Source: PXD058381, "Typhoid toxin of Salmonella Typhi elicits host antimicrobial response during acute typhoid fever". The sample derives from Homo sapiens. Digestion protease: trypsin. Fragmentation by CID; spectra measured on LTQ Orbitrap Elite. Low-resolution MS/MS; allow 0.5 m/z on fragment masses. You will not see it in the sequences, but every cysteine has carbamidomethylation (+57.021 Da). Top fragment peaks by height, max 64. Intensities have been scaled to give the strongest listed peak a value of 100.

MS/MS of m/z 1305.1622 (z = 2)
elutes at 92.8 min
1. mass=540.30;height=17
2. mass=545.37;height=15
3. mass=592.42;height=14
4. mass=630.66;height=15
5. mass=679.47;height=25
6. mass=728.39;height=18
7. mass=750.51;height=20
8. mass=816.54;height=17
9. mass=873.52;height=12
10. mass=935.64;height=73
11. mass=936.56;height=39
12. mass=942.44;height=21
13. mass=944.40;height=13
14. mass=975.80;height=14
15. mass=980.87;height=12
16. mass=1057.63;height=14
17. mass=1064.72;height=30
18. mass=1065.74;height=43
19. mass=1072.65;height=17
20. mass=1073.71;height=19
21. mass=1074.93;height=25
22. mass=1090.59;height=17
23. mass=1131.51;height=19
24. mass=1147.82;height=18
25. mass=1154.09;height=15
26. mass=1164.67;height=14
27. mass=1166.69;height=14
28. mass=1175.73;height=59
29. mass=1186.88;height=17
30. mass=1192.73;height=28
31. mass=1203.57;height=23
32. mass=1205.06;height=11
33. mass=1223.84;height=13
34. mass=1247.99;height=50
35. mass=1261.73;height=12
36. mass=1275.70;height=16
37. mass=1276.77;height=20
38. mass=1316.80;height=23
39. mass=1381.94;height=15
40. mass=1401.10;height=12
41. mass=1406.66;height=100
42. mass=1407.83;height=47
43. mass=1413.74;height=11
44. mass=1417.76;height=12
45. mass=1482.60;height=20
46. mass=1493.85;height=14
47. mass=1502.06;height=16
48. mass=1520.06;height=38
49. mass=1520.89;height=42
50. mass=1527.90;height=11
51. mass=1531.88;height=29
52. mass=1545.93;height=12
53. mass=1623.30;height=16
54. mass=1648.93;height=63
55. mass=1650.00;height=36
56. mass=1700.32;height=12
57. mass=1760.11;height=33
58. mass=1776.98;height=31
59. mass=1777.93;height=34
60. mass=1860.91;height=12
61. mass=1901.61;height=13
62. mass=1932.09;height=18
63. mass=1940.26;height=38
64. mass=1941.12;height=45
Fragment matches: y5 592.42; y6 +S 679.47; y7 +A 750.51; y9 +GQ 935.64; y10 +E 1064.72; y11 +Q 1192.73; y13 +LT 1406.66; y14 +L 1520.06; y15 +E 1648.93; y16 +Q 1776.98; y17 +Y 1940.26; y22²⁺ 1247.99; b9 1090.59; b10 +L 1203.57; b11 +L 1316.80; b12 +T 1417.76; b13 +Q 1545.93; y12-H2O 1275.70; y12-NH3 1276.77; b5-NH3 540.30; b7-NH3 816.54; b9-H2O 1072.65; b9-NH3 1073.71; b13-H2O 1527.90; a10 or b21²⁺ 1175.73; y9 13C 936.56; y13 13C 1407.83; y14 13C 1520.89; y15 13C 1650.00; y16 13C 1777.93; y17 13C 1941.12
Peptide candidates:
* DKAQNLYQELLTQEGQASFQGLK [99%]
PTMs: none; Formula: C114H181N31O39; Error: -1.3 ppm; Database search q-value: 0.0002; Source protein: Apolipoprotein B-100 (APOB, P04114); Measured neutral mass: 2608.310 Da; Order taken from the database: K2-L6, G15-Q16, F19-K23